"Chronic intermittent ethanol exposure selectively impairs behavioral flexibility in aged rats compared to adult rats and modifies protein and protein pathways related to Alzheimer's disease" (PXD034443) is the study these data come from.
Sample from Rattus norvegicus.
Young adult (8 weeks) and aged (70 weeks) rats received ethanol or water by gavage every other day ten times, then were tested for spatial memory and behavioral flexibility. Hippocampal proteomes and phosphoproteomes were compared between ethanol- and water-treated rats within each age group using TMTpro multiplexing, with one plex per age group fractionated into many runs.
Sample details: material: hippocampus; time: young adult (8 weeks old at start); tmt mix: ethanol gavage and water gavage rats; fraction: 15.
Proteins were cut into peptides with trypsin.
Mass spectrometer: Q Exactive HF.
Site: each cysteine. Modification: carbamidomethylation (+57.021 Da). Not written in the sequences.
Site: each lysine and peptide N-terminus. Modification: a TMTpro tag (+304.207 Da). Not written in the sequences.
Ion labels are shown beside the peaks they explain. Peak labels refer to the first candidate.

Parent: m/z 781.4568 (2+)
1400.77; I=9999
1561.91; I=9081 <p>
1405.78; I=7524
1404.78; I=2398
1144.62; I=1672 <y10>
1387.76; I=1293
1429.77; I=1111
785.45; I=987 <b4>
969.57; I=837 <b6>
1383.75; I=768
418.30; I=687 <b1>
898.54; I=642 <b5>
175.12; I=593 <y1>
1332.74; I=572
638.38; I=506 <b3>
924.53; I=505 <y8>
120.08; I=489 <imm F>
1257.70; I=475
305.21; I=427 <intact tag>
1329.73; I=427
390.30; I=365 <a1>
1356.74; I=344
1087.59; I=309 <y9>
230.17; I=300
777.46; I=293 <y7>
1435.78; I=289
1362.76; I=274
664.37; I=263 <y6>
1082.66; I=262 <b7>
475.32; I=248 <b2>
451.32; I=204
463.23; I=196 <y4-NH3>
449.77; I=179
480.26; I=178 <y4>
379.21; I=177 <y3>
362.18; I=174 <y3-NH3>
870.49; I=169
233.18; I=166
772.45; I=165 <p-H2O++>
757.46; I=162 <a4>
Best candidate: LGYFLALTGFR
Conf.: confident, 99%
Elemental formula: C70[13C]7H117N15[15N]2O17; Cleavages seen: 9 of 10; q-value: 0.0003; Protein match: 3-hydroxyisobutyryl-CoA hydrolase, mitochondrial (Hibch, Q5XIE6); Position in protein: 190-200; Organism: Rattus norvegicus; Precursor neutral mass: 1560.899 Da; Residues the ladder does not order: G9-F10